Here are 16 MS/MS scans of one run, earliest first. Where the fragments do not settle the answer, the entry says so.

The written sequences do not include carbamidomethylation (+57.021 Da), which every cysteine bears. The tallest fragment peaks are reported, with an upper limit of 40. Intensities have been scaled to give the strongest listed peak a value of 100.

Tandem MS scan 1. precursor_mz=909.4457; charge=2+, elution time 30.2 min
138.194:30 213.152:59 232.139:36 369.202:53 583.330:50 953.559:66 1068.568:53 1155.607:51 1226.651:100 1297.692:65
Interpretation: SGTQM[Oxidation]AASDGLTVTLHGR
Posterior probability: 90%
Error: +1.7 ppm | Backbone bonds with an ion: 8 of 17 | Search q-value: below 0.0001 | Precursor neutral mass: 1816.877 Da
Peaks accounted for:
138.194 30 unassigned
213.152 59 unassigned
232.139 36 y2
369.202 53 y3
583.330 50 y5
953.559 66 y9
1068.568 53 y10
1155.607 51 y11
1226.651 100 y12
1297.692 65 y13

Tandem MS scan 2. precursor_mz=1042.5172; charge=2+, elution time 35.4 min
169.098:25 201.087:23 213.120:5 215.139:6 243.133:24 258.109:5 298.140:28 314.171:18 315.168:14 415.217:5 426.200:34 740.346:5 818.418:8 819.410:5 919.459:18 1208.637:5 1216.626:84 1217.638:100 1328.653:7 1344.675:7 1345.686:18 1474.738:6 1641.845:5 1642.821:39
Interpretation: LEAEPAEQPSLTSAQQGTAR
Posterior probability: 90%
Error: +0.8 ppm | Backbone bonds with an ion: 7 of 19 | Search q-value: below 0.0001 | Precursor neutral mass: 2083.020 Da
Peaks accounted for:
169.098 25 unassigned
201.087 23 unassigned
213.120 5 unassigned
215.139 6 a2
243.133 24 b2
258.109 5 unassigned
298.140 28 AEP internal
314.171 18 b3
315.168 14 unassigned
415.217 5 unassigned
426.200 34 PAEQ internal
740.346 5 b7
818.418 8 y8
819.410 5 unassigned
919.459 18 y9
1208.637 5 unassigned
1216.626 84 y12
1217.638 100 y12 13C
1328.653 7 unassigned
1344.675 7 y13
1345.686 18 unassigned
1474.738 6 unassigned
1641.845 5 y16
1642.821 39 unassigned

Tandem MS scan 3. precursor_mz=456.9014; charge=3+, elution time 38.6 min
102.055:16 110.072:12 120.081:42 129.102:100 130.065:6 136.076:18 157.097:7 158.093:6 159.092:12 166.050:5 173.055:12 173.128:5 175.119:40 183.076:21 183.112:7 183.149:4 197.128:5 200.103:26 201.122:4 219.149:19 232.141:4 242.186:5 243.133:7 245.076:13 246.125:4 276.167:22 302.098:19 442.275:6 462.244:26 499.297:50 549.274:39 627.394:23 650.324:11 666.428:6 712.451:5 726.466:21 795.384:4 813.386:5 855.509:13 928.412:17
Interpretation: AQLKDYTSWTR
Posterior probability: 99%
Error: -0.7 ppm | Backbone bonds with an ion: 8 of 10 | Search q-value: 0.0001 | Precursor neutral mass: 1367.682 Da
Peaks accounted for:
102.055 16 unassigned
110.072 12 unassigned
120.081 42 unassigned
129.102 100 unassigned
130.065 6 unassigned
136.076 18 imm(Y)
157.097 7 unassigned
158.093 6 y1-NH3
159.092 12 imm(W)
166.050 5 unassigned
173.055 12 unassigned
173.128 5 unassigned
175.119 40 y1
183.076 21 b2-NH3
183.112 7 unassigned
183.149 4 unassigned
197.128 5 unassigned
200.103 26 b2
201.122 4 unassigned
219.149 19 unassigned
232.141 4 unassigned
242.186 5 unassigned
243.133 7 unassigned
245.076 13 unassigned
246.125 4 unassigned
276.167 22 y2
302.098 19 unassigned
442.275 6 unassigned
462.244 26 y3
499.297 50 unassigned
549.274 39 y4
627.394 23 unassigned
650.324 11 y5
666.428 6 unassigned
712.451 5 unassigned
726.466 21 unassigned
795.384 4 unassigned
813.386 5 y6
855.509 13 unassigned
928.412 17 y7

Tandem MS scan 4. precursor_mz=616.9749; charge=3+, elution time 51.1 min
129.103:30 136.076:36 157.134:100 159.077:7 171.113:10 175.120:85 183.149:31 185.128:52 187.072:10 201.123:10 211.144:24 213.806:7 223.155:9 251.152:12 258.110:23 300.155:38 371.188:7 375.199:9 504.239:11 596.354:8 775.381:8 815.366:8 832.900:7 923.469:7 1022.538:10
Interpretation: LADAADITFVGRDEAER
Posterior probability: 90%
Error: +0.8 ppm | Backbone bonds with an ion: 7 of 16 | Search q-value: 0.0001 | Precursor neutral mass: 1847.903 Da
Peaks accounted for:
129.103 30 unassigned
136.076 36 unassigned
157.134 100 a2
159.077 7 AD-CO internal
171.113 10 unassigned
175.120 85 y1
183.149 31 unassigned
185.128 52 b2
187.072 10 AD internal
201.123 10 unassigned
211.144 24 unassigned
213.806 7 unassigned
223.155 9 unassigned
251.152 12 unassigned
258.110 23 ADA internal
300.155 38 b3
371.188 7 b4
375.199 9 y3
504.239 11 y4
596.354 8 unassigned
775.381 8 y6
815.366 8 y7-NH3
832.900 7 y15++
923.469 7 unassigned
1022.538 10 unassigned

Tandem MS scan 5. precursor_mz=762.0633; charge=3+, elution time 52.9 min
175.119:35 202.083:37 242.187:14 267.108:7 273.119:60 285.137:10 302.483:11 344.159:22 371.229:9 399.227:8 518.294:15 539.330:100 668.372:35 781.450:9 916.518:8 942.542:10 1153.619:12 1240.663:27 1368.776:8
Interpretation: SNAAFHETGGTLRPLVDTIER
Posterior probability: 90%
Error: +3.2 ppm | Backbone bonds with an ion: 6 of 20 | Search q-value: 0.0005 | Precursor neutral mass: 2283.168 Da
Peaks accounted for:
175.119 35 y1
202.083 37 b2
242.187 14 unassigned
267.108 7 HE internal
273.119 60 b3
285.137 10 FH internal
302.483 11 unassigned
344.159 22 b4
371.229 9 unassigned
399.227 8 y3-H2O
518.294 15 y4
539.330 100 unassigned
668.372 35 unassigned
781.450 9 unassigned
916.518 8 unassigned
942.542 10 y8
1153.619 12 unassigned
1240.663 27 unassigned
1368.776 8 unassigned
Likely also present: LKELGEFVKSPSSTIEPPVAR [z=3] - b2 242.19, b3 371.23, y5 539.33, y6 668.37, b8 916.52, y11 1153.62, y12 1240.66

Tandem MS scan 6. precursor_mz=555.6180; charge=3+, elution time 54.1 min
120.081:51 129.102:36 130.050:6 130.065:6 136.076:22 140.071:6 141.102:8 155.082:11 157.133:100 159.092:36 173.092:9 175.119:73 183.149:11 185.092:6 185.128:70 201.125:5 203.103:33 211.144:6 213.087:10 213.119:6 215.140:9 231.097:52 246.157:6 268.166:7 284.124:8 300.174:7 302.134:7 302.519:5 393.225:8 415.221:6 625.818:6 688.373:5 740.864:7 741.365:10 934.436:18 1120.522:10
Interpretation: LATEIWGSEREFAR
Posterior probability: 90%
Error: +0.2 ppm | Backbone bonds with an ion: 5 of 13 | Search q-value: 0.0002 | Precursor neutral mass: 1663.832 Da
Peaks accounted for:
120.081 51 imm(F)
129.102 36 unassigned
130.050 6 unassigned
130.065 6 unassigned
136.076 22 unassigned
140.071 6 unassigned
141.102 8 unassigned
155.082 11 AT-H2O internal
157.133 100 a2
159.092 36 imm(W)
173.092 9 AT internal
175.119 73 y1
183.149 11 unassigned
185.092 6 unassigned
185.128 70 b2
201.125 5 unassigned
203.103 33 TE-CO internal
211.144 6 unassigned
213.087 10 TE-H2O internal
213.119 6 unassigned
215.140 9 unassigned
231.097 52 TE internal
246.157 6 y2
268.166 7 b3-H2O
284.124 8 ATE-H2O internal
300.174 7 unassigned
302.134 7 ATE internal
302.519 5 unassigned
393.225 8 y3
415.221 6 b4
625.818 6 y10++
688.373 5 unassigned
740.864 7 y12++
741.365 10 y12++ 13C
934.436 18 y8-NH3
1120.522 10 y9-NH3

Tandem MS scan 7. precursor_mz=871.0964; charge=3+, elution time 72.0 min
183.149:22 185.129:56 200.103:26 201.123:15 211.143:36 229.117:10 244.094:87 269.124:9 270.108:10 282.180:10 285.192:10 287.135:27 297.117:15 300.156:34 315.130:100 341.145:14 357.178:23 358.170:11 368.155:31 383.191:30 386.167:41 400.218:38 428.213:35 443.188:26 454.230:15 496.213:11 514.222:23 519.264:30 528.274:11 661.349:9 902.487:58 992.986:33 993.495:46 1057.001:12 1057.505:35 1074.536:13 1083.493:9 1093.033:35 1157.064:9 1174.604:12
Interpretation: IADGAAGAPLAWGDDRGDLQVVACGR
Posterior probability: 90%
Error: +2.5 ppm | Backbone bonds with an ion: 9 of 25 | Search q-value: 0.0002 | Precursor neutral mass: 2610.267 Da
Peaks accounted for:
183.149 22 unassigned
185.129 56 b2
200.103 26 GAA internal
201.123 15 unassigned
211.143 36 unassigned
229.117 10 unassigned
244.094 87 ADG internal
269.124 9 unassigned
270.108 10 unassigned
282.180 10 APL internal
285.192 10 unassigned
287.135 27 unassigned
297.117 15 unassigned
300.156 34 b3
315.130 100 ADGA internal
341.145 14 unassigned
357.178 23 b4
358.170 11 unassigned
368.155 31 unassigned
383.191 30 unassigned
386.167 41 unassigned
400.218 38 a5
428.213 35 b5
443.188 26 unassigned
454.230 15 unassigned
496.213 11 unassigned
514.222 23 unassigned
519.264 30 unassigned
528.274 11 unassigned
661.349 9 y6
902.487 58 y8
992.986 33 y18++
993.495 46 y18++ 13C
1057.001 12 y20++
1057.505 35 y10-NH3
1074.536 13 y10
1083.493 9 unassigned
1093.033 35 unassigned
1157.064 9 unassigned
1174.604 12 unassigned

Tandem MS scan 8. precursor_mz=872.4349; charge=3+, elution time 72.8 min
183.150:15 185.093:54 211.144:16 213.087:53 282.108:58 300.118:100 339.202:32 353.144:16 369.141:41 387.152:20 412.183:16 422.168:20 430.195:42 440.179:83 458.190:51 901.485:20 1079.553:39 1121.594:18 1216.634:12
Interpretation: SPDSAPLQVM[Oxidation]ACENAIGATELLRR
Posterior probability: 60%
Precursor neutral mass: 2614.283 Da
Peaks accounted for:
183.150 15 PL-CO internal
185.093 54 b2
211.144 16 PL internal
213.087 53 PD internal
282.108 58 b3-H2O
300.118 100 b3
339.202 32 PLQ internal
353.144 16 unassigned
369.141 41 b4-H2O
387.152 20 b4
412.183 16 unassigned
422.168 20 unassigned
430.195 42 a5
440.179 83 b5-H2O
458.190 51 b5
901.485 20 unassigned
1079.553 39 y19++
1121.594 18 unassigned
1216.634 12 unassigned

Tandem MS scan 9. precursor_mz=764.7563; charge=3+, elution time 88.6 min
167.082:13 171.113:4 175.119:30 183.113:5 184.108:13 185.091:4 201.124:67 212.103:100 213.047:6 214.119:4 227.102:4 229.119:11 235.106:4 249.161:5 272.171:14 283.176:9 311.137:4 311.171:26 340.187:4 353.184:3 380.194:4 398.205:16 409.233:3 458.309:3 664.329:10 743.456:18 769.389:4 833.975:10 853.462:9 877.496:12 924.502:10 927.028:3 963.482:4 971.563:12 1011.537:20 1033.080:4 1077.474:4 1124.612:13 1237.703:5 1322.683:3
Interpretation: DLPNVSPELLKDLDERGIIR
Posterior probability: 90%
Error: -0.6 ppm | Backbone bonds with an ion: 8 of 19 | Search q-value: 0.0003 | Precursor neutral mass: 2291.247 Da
Peaks accounted for:
167.082 13 unassigned
171.113 4 unassigned
175.119 30 y1
183.113 5 unassigned
184.108 13 unassigned
185.091 4 unassigned
201.124 67 a2
212.103 100 unassigned
213.047 6 unassigned
214.119 4 unassigned
227.102 4 unassigned
229.119 11 b2
235.106 4 unassigned
249.161 5 unassigned
272.171 14 unassigned
283.176 9 unassigned
311.137 4 unassigned
311.171 26 PNV internal
340.187 4 PEL internal
353.184 3 unassigned
380.194 4 unassigned
398.205 16 PNVS internal
409.233 3 unassigned
458.309 3 y4
664.329 10 unassigned
743.456 18 y6
769.389 4 unassigned
833.975 10 y14++
853.462 9 unassigned
877.496 12 y15++
924.502 10 unassigned
927.028 3 y16++
963.482 4 unassigned
971.563 12 y8
1011.537 20 unassigned
1033.080 4 unassigned
1077.474 4 unassigned
1124.612 13 unassigned
1237.703 5 unassigned
1322.683 3 unassigned

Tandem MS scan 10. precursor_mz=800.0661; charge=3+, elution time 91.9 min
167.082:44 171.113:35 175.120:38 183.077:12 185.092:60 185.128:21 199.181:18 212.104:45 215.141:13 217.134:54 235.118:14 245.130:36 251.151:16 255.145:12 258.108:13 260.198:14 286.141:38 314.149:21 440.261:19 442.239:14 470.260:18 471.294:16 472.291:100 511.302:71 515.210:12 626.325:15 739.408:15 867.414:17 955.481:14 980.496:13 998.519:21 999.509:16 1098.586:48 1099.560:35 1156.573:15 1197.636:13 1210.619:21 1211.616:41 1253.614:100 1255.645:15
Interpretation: LHEFAWTLFPGGSTDLDAPAPR
Posterior probability: 90%
Error: +0.5 ppm | Backbone bonds with an ion: 10 of 21 | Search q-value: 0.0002 | Precursor neutral mass: 2397.176 Da
Peaks accounted for:
167.082 44 unassigned
171.113 35 unassigned
175.120 38 y1
183.077 12 unassigned
185.092 60 unassigned
185.128 21 unassigned
199.181 18 unassigned
212.104 45 PGG internal
215.141 13 unassigned
217.134 54 unassigned
235.118 14 unassigned
245.130 36 unassigned
251.151 16 b2
255.145 12 y2-NH3
258.108 13 unassigned
260.198 14 unassigned
286.141 38 unassigned
314.149 21 unassigned
440.261 19 y4
442.239 14 unassigned
470.260 18 unassigned
471.294 16 unassigned
472.291 100 unassigned
511.302 71 y5
515.210 12 PGGSTD internal
626.325 15 y6
739.408 15 y7
867.414 17 b7-H2O
955.481 14 y9
980.496 13 b8-H2O
998.519 21 b8
999.509 16 unassigned
1098.586 48 unassigned
1099.560 35 unassigned
1156.573 15 y12
1197.636 13 unassigned
1210.619 21 unassigned
1211.616 41 unassigned
1253.614 100 y13
1255.645 15 unassigned

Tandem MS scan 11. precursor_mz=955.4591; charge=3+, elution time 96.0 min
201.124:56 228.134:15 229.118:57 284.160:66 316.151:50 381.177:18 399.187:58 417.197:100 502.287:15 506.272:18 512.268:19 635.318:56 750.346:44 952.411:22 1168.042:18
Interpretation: TSIDLNSDLGENVADRIVSDDESMLR
Posterior probability: 60%
Precursor neutral mass: 2863.355 Da
Peaks accounted for:
201.124 56 SI internal
228.134 15 LN internal
229.118 57 ID internal
284.160 66 b3-H2O
316.151 50 SID internal
381.177 18 unassigned
399.187 58 b4-H2O
417.197 100 b4
502.287 15 unassigned
506.272 18 y4
512.268 19 b5-H2O
635.318 56 y5
750.346 44 y6
952.411 22 y8
1168.042 18 y21++

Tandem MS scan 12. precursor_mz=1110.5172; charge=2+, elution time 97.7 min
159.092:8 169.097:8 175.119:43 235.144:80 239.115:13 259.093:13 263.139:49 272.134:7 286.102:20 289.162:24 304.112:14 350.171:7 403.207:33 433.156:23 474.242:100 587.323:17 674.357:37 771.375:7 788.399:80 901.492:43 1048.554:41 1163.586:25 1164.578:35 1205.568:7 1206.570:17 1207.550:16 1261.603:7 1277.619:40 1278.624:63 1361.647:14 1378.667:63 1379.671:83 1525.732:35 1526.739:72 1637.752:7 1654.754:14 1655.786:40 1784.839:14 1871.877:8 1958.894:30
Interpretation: YVSSEEFTNDFINSIANNR
Posterior probability: 99%
Error: +3.0 ppm | Backbone bonds with an ion: 15 of 18 | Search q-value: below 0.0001 | Precursor neutral mass: 2219.020 Da
Peaks accounted for:
159.092 8 unassigned
169.097 8 unassigned
175.119 43 y1
235.144 80 a2
239.115 13 unassigned
259.093 13 EE internal
263.139 49 b2
272.134 7 y2-NH3
286.102 20 SSE-H2O internal
289.162 24 y2
304.112 14 SSE internal
350.171 7 b3
403.207 33 y3
433.156 23 SSEE internal
474.242 100 y4
587.323 17 y5
674.357 37 y6
771.375 7 y7-NH3
788.399 80 y7
901.492 43 y8
1048.554 41 y9
1163.586 25 y10
1164.578 35 unassigned
1205.568 7 unassigned
1206.570 17 unassigned
1207.550 16 unassigned
1261.603 7 unassigned
1277.619 40 y11
1278.624 63 y11 13C
1361.647 14 y12-NH3
1378.667 63 y12
1379.671 83 y12 13C
1525.732 35 y13
1526.739 72 unassigned
1637.752 7 y14-NH3
1654.754 14 unassigned
1655.786 40 unassigned
1784.839 14 unassigned
1871.877 8 unassigned
1958.894 30 unassigned

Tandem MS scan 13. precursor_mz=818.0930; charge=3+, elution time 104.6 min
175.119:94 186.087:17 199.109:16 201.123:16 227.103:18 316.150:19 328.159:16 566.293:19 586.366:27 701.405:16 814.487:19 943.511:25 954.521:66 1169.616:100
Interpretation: SDIANALAQQGLTPEEIDQVLAR
Posterior probability: 90%
Error: -1.4 ppm | Backbone bonds with an ion: 5 of 22 | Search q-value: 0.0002 | Precursor neutral mass: 2451.257 Da
Peaks accounted for:
175.119 94 y1
186.087 17 AN internal
199.109 16 TP internal
201.123 16 unassigned
227.103 18 PE internal
316.150 19 b3
328.159 16 AQQ internal
566.293 19 unassigned
586.366 27 y5
701.405 16 unassigned
814.487 19 unassigned
943.511 25 y8
954.521 66 unassigned
1169.616 100 y10

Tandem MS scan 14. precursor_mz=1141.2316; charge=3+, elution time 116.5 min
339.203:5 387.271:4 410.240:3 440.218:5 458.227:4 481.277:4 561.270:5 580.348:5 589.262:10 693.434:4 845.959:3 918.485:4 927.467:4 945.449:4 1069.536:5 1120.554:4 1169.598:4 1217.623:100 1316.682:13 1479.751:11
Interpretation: MSAEGIPQLAAVLGSCTAGGAYVPAMSDETVIVR
Posterior probability: 90%
Error: +0.1 ppm | Backbone bonds with an ion: 9 of 33 | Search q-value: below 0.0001 | Precursor neutral mass: 3420.673 Da
Peaks accounted for:
339.203 5 IPQ internal
387.271 4 y3
410.240 3 PQLA internal
440.218 5 unassigned
458.227 4 unassigned
481.277 4 PQLAA internal
561.270 5 a6
580.348 5 PQLAAV internal
589.262 10 b6
693.434 4 unassigned
845.959 3 unassigned
918.485 4 y8
927.467 4 b9
945.449 4 unassigned
1069.536 5 b11
1120.554 4 y10
1169.598 4 unassigned
1217.623 100 y11
1316.682 13 y12
1479.751 11 y13

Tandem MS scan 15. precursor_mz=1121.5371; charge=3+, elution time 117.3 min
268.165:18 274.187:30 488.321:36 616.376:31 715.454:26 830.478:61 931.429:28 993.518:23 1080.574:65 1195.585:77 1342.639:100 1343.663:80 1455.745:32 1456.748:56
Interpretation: VSVQGSGMGQPSMAIYANELFDSYDVQTIVR
Posterior probability: 90%
Error: -1.9 ppm | Backbone bonds with an ion: 11 of 30 | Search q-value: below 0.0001 | Precursor neutral mass: 3361.589 Da
Peaks accounted for:
268.165 18 b3-H2O
274.187 30 y2
488.321 36 y4
616.376 31 y5
715.454 26 y6
830.478 61 y7
931.429 28 b10
993.518 23 y8
1080.574 65 y9
1195.585 77 y10
1342.639 100 y11
1343.663 80 unassigned
1455.745 32 y12
1456.748 56 y12 13C

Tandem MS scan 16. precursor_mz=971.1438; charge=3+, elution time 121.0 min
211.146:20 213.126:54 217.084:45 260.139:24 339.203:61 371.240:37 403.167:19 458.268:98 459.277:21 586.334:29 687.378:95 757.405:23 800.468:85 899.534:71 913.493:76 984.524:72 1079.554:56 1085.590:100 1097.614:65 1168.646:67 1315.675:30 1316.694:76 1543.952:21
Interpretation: MSYDDIDFSPIQALTEGEVITQSPVR
Posterior probability: 90%
Error: +4.8 ppm | Backbone bonds with an ion: 8 of 25 | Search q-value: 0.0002 | Precursor neutral mass: 2910.410 Da
Peaks accounted for:
211.146 20 PI internal
213.126 54 unassigned
217.084 45 unassigned
260.139 24 unassigned
339.203 61 PIQ internal
371.240 37 y3
403.167 19 unassigned
458.268 98 y4
459.277 21 unassigned
586.334 29 y5
687.378 95 y6
757.405 23 unassigned
800.468 85 y7
899.534 71 y8
913.493 76 unassigned
984.524 72 unassigned
1079.554 56 unassigned
1085.590 100 y10
1097.614 65 unassigned
1168.646 67 unassigned
1315.675 30 y12
1316.694 76 unassigned
1543.952 21 unassigned

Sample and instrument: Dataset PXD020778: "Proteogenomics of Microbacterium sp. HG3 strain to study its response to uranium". The specimen is from Microbacterium sp. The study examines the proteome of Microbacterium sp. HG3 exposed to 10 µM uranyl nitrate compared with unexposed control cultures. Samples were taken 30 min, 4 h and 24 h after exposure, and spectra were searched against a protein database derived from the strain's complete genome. Sample details: strain: HG3. Protease used: trypsin. Instrument = Q Exactive HF.